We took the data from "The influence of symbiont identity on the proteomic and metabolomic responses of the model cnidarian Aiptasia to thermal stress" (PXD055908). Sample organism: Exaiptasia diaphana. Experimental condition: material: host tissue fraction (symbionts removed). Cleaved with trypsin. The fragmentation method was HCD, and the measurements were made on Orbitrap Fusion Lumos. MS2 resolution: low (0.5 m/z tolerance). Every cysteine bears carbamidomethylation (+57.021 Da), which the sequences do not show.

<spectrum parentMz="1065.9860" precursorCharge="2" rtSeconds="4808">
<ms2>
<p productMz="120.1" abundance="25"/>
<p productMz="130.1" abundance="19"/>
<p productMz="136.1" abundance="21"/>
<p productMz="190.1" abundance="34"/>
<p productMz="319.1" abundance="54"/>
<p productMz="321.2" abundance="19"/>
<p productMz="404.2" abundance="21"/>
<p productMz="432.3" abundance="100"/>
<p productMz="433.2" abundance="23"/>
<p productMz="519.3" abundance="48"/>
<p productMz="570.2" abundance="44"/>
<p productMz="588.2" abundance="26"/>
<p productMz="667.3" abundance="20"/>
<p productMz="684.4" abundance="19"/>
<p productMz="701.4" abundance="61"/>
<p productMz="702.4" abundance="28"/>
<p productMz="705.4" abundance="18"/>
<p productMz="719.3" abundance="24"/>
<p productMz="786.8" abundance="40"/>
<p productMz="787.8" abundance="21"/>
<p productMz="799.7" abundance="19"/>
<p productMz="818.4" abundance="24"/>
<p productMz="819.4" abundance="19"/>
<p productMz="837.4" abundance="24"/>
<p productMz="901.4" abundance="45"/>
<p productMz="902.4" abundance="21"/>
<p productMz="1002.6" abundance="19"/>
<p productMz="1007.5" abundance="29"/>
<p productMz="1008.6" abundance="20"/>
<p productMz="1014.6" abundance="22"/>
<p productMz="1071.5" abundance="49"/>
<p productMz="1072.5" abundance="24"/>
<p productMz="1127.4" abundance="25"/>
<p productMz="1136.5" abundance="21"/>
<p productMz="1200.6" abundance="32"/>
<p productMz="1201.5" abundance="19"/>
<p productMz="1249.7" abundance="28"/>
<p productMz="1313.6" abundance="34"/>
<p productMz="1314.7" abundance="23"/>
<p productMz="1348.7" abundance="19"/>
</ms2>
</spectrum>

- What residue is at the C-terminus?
  Residue: lysine (K).

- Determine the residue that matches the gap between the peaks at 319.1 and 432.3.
  It works out to 113.2, which fits leucine or isoleucine (L/I) (residue mass 113.1).

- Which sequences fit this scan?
  (ac)-M(ox)ELSSLVIEGLSM(ox)CGESSK (prob. 99%)

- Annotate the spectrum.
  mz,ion
321.2,y3
667.3,y6
901.4,y8
1014.6,y9
1071.5,y10
1200.6,y11
1313.6,y12
190.1,b1
319.1,b2
432.3,b3
519.3,b4
719.3,b6
818.4,b7
130.1,y1-NH3
588.2,b5-H2O
701.4,b6-H2O
404.2,a3
702.4,b6-H2O M+1
902.4,y8 M+1
1072.5,y10 M+1
1201.5,y11 M+1
1314.7,y12 M+1

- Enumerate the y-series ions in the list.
  y3, y6, y8, y9, y10, y11 and y12.

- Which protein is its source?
  COMM domain-containing protein 3 (A0A913WPT9), residues 1 to 19.

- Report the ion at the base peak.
  You are looking at b3 at m/z 432.3, which corresponds to the first 3 residues (MEL), charge 1+.